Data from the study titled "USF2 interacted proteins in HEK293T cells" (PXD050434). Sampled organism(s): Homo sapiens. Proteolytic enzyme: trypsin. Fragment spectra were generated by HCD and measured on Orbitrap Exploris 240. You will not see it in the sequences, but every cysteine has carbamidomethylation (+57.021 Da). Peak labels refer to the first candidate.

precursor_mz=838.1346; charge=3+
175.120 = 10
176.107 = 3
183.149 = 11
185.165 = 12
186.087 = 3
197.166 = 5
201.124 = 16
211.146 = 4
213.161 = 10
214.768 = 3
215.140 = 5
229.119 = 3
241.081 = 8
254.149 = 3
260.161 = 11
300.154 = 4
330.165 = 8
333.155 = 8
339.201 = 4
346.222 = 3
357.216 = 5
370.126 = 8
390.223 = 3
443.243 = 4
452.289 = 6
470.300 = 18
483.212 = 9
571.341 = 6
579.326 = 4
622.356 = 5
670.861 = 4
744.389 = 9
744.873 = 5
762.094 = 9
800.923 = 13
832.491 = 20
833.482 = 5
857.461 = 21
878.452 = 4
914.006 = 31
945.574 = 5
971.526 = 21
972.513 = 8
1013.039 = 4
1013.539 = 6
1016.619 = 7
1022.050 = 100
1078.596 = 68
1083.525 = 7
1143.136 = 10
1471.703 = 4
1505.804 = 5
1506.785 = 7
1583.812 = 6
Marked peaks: 175.120 = y(1) | 579.326 = y(5) | 670.861 = y(11)^2+ | 744.389 = y(12)^2+ | 800.923 = y(13)^2+ | 857.461 = y(14)^2+ | 914.006 = y(15)^2+ | 971.526 = y(16)^2+ | 1022.050 = y(17)^2+ | 1078.596 = y(18)^2+ | 762.094 = y(19)^3+ | 229.119 = b(2) | 357.216 = b(3) | 470.300 = b(4) | 571.341 = b(5) | 1583.812 = y(13)-NH3 | 1013.039 = y(17)-H2O^2+ | 1013.539 = y(17)-NH3^2+ | 339.201 = b(3)-H2O | 452.289 = b(4)-H2O | 201.124 = a(2) | 215.140 = int IT | 330.165 = int ITD
Call: DLKITDIIIFFQAVCRGYLAR
P(correct): 0.99
Lower-ranked matches: none
Mods: only the fixed ones
Monoisotopic mass: 2511.3672 Da
Precursor mass error: +5.9 ppm
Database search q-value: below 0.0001
Protein match: Myosin-10 (MYH10, P35580)
Location: 783-803
Neutral mass: 2511.382 Da